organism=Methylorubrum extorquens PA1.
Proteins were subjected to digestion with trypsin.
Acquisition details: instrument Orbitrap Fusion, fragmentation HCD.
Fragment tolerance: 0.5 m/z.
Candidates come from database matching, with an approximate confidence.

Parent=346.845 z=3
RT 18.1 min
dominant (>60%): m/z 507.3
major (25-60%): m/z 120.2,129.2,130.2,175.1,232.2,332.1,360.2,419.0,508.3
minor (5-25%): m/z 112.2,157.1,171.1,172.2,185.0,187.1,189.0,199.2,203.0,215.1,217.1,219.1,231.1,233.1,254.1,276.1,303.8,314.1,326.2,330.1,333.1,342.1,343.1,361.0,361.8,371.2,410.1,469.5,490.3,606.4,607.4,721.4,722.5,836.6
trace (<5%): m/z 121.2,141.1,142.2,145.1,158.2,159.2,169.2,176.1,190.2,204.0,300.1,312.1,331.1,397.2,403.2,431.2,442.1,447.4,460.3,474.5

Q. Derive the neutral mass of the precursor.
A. 1037.513 Da [(m/z − 1.00728) × 3].

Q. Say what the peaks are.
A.
y1 175.1
y2 232.2
y3 360.2
y4 507.3
y4++ 254.1
y5 606.4
y5++ 303.8
y6 721.4
y7 836.6
y7++ 419.0
y8++ 469.5
b4++ 217.1
y1-H2O 157.1
y2-NH3 215.1
y4-NH3 490.3
b2-H2O 185.0
b3-H2O 300.1
b2 or y5+++ 203.0
imm. F 120.2
y4 isotope 508.3
y6 isotope 722.5

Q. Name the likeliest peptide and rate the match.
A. TTDDVFKGR
Reliability: 99%
Not ruled out: nothing close

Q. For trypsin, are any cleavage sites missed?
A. Yes, 1: after K7.

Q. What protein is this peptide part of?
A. Glutathione-dependent peroxiredoxin (BK022_06825, A0A1S1P7G3), residues 26 to 34; it is shared, with other genes numbering 1.

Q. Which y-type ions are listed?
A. y1, y2, y3, y4, y5, y6, y7 and y8.

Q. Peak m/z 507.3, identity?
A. At m/z 507.3 the ion is y4, which denotes the last 4 residues (FKGR), charge 1+.